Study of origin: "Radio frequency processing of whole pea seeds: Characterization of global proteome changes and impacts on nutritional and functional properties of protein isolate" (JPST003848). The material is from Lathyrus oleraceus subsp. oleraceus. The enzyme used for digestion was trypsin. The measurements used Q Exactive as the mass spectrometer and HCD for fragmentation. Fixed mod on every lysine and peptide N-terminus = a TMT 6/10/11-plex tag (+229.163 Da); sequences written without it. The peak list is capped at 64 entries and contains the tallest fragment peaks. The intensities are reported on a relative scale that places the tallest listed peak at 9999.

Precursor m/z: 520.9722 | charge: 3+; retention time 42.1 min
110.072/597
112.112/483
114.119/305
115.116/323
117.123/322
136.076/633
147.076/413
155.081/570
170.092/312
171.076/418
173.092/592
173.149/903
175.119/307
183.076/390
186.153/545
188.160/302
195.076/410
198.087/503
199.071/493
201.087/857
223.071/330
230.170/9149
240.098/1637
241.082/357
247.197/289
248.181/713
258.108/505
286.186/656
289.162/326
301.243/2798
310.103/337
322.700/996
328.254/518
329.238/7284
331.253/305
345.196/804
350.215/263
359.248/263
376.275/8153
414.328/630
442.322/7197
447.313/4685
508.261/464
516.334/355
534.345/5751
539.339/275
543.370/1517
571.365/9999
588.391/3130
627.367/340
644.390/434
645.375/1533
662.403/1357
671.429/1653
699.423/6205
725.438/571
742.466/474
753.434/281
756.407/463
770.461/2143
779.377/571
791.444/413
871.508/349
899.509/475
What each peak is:
mz,ion
571.365,b3
230.170,intact tag
376.275,y1
329.238,b1
442.322,b2
699.423,b4
534.345,y3
447.313,y2
301.243,a1
770.461,b5
671.429,a4
240.098,int EQ-H2O
645.375,y4-NH3
543.370,a3
662.403,y4
322.700,y4-H2O++
201.087,int AE
414.328,a2
173.092,int AE-CO
258.108,int EQ
899.509,b6
742.466,a5
644.390,y4-H2O
791.444,y5
183.076,int AE-H2O
516.334,y3-H2O
871.508,a6
753.434,b5-NH3
359.248,y1-NH3
Match: VLEQAEQSAK
How sure: 99%
Other contenders: none found
Calculated monoisotopic mass: 1559.8925 Da
Explained intensity: 81%
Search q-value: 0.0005
Measured neutral mass: 1559.895 Da
Stretches of unproven order: none